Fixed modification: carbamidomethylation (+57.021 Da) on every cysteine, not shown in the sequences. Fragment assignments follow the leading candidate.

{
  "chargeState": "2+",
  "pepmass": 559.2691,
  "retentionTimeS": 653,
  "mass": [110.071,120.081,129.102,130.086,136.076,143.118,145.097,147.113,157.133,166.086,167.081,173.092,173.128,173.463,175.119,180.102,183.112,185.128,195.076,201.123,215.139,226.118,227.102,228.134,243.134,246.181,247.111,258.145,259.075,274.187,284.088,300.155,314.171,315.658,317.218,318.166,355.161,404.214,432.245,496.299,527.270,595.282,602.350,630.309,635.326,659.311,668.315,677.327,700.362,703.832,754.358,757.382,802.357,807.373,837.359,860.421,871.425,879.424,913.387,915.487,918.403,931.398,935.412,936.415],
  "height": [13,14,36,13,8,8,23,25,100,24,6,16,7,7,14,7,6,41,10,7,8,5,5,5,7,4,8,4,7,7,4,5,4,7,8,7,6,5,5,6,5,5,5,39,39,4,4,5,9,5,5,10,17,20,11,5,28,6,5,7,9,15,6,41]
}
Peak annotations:
* 175.119 = y1
* 183.112 = b2-CH4SO
* 247.111 = b2
* 274.187 = y2
* 527.270 = precursor-CH4SO²⁺
* 700.362 = y6
* 757.382 = y7
* 871.425 = y8
* 879.424 = b9-CH4SO
Top candidate: VM[Oxidation]NGPEAEVR
Match probability: 90%
Modified residues: oxidation on M2
Molecular formula: C45H76N14O17S
Calculated monoisotopic mass: 1116.5234 Da
Precursor mass error: +0.3 ppm
Share of listed intensity explained: 12%
Backbone bonds with an ion: 5 of 9
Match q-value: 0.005
Measured neutral mass: 1116.524 Da
Order not fixed by the main ion series: V1-M2, P5-E8
Another precursor seems to contribute: ALEGDPEQEK, charge 2, m/z 558.26; its peaks: y1 147.113, b2 185.128, b3 314.171, y3 404.214, y5 630.309, y7 802.357, y8 931.398

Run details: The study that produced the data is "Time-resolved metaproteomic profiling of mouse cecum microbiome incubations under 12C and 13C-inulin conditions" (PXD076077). Proteins were digested with trypsin. The fragmentation method was HCD, and the measurements were made on Orbitrap Fusion.